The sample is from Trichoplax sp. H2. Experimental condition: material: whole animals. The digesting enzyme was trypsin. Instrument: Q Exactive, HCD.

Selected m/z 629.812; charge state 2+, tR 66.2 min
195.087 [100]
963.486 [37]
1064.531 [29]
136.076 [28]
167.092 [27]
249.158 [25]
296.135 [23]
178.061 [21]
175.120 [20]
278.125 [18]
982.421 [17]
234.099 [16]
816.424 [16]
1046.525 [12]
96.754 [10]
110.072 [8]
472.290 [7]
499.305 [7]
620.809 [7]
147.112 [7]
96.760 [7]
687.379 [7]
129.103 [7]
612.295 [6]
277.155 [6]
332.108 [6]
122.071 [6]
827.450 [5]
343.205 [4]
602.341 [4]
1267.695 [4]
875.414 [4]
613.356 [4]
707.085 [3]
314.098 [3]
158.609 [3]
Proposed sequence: GHTFETNPSIR
ID confidence: 99%
Could also be: -
Elemental formula: C54H83N17O18 | Calculated monoisotopic mass: 1257.6102 Da | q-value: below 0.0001 | Protein: Nuclear respiratory factor 1 NLS/DNA-binding dimerisation domain-containing protein (TRIADDRAFT_2796, B3S6Y1) | Measured neutral mass: 1257.609 Da | Order taken from the database: G1-H2, T6-N7, P8-I10
Marked peaks:
195.087 [100] = b2
963.486 [37] = y8
1064.531 [29] = y9
136.076 [28] = unassigned
167.092 [27] = a2
249.158 [25] = unassigned
296.135 [23] = b3
178.061 [21] = unassigned
175.120 [20] = y1
278.125 [18] = b3-H2O
982.421 [17] = unassigned
234.099 [16] = unassigned
816.424 [16] = y7
1046.525 [12] = y9-H2O
96.754 [10] = unassigned
110.072 [8] = H immonium
472.290 [7] = y4
499.305 [7] = unassigned
620.809 [7] = p-H2O^2+
147.112 [7] = unassigned
96.760 [7] = unassigned
687.379 [7] = y6
129.103 [7] = unassigned
612.295 [6] = unassigned
277.155 [6] = unassigned
332.108 [6] = unassigned
122.071 [6] = unassigned
827.450 [5] = unassigned
343.205 [4] = unassigned
602.341 [4] = unassigned
1267.695 [4] = unassigned
875.414 [4] = unassigned
613.356 [4] = unassigned
707.085 [3] = unassigned
314.098 [3] = unassigned
158.609 [3] = unassigned